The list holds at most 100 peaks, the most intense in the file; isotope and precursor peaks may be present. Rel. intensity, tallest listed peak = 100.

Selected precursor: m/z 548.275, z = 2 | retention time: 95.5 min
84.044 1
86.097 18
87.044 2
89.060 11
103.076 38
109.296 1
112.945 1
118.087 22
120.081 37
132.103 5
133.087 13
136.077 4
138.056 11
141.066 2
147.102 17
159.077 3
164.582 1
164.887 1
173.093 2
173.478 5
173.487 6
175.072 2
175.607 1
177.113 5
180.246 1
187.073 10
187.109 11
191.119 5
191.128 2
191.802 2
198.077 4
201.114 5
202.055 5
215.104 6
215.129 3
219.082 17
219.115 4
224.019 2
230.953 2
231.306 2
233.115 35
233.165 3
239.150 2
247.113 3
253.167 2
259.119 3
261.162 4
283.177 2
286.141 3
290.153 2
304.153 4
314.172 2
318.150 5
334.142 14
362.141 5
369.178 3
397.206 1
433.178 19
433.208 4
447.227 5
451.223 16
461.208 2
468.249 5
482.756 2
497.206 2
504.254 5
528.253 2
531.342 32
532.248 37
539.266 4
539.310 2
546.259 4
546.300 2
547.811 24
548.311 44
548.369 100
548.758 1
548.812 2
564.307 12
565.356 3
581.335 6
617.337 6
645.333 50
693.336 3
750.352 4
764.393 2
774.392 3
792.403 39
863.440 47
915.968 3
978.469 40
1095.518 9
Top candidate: AM[+15.9949]VDVIFADV, 0.99
Theoretical neutral mass: 1094.5318 Da
Bonds covered: 8 of 9
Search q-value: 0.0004
Organism: Homo sapiens
Observed mass: 1094.535 Da
Identified fragments: 118.087 y1, 233.115 y2, 304.153 y3, 451.223 y4, 564.307 y5, 219.082 b2, 318.150 b3, 433.178 b4, 532.248 b5, 645.333 b6, 792.403 b7, 863.440 b8, 978.469 b9, 215.104 y2-H2O, 286.141 y3-H2O, 433.208 y4-H2O, 546.300 y5-H2O, 369.178 b4-CH4SO, 468.249 b5-CH4SO, 581.335 b6-CH4SO, 774.392 b7-H2O, 290.153 a3, 504.254 a5, 617.337 a6, 159.077 int(AD-CO), 187.073 int(AD), 191.119 int(FA-CO), 219.115 int(FA), 233.165 int(IF-CO), 247.113 int(M[+15.9949]V), 261.162 int(IF), 314.172 int(VDV), 334.142 int(FAD), 362.141 int(M[+15.9949]VD), 447.227 int(IFAD), 461.208 int(M[+15.9949]VDV), 86.097 immonium L/I, 120.081 immonium F

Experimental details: The specimen is from Homo sapiens. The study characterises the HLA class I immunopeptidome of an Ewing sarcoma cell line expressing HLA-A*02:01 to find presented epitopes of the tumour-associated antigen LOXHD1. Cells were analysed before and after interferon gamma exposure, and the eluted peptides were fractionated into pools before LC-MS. Experimental condition: run type: fraction series; strain: SK-N-MC expressing HLA-A*02:01; material: cells; health: Ewing sarcoma; treatment: untreated; extract: HLA class I peptides (bb7.2 immunoprecipitation); fraction: 2. A protease was not used on the sample before the peptides were measured. Mass spectrometer: Orbitrap Fusion.